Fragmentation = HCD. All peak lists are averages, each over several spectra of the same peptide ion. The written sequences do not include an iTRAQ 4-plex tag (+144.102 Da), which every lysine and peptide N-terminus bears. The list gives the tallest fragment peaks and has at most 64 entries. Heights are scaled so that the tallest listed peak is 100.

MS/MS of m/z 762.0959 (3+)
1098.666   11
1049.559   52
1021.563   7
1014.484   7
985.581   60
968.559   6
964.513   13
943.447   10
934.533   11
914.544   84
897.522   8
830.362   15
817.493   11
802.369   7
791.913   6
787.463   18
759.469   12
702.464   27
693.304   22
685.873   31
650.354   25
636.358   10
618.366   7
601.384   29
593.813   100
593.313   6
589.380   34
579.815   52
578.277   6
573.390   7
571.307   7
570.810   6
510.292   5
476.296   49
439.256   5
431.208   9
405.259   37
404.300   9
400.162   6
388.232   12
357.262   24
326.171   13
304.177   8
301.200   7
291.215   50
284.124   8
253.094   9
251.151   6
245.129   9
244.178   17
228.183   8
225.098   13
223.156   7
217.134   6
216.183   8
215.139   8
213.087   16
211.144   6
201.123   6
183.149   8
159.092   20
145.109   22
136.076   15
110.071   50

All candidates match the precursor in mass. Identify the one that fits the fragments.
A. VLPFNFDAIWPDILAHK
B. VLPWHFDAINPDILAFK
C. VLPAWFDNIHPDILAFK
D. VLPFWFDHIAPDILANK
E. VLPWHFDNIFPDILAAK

Chosen: D (VLPFWFDHIAPDILANK). Ion types: b and y; matched: 5 for A, 4 for B, 4 for C, 21 for D and 4 for E.

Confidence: confident, 99%
Ions assigned:
ion	m/z
imm(H)	110.07
intact tag	145.11
imm(W)	159.09
internal LP-28	183.15
internal LP	211.14
internal PD	213.09
a1	216.18
internal PF-28	217.13
internal HI-28	223.16
internal DH-28	225.10
b1	244.18
internal PF	245.13
internal HI	251.15
internal DH	253.09
internal APD	284.12
y1	291.22
internal PDI	326.17
b2	357.26
y2-17	388.23
internal FDH	400.16
y2	405.26
internal PFW	431.21
internal PDIL	439.26
y3	476.30
internal PDILA	510.29
a4	573.39
internal PFWF	578.28
y4	589.38
b8^2+	593.81
b4	601.38
y10^2+	618.37
b9^2+	650.35
b10^2+	685.87
internal PFWFD	693.30
y5	702.46
a5	759.47
b5	787.46
b12^2+	791.91
y6	817.49
internal PFWFDH	830.36
y7-17	897.52
y7	914.54
b6	934.53
y15^2+	964.51
y8-17	968.56
y8	985.58
a7	1021.56
b7	1049.56
y9	1098.67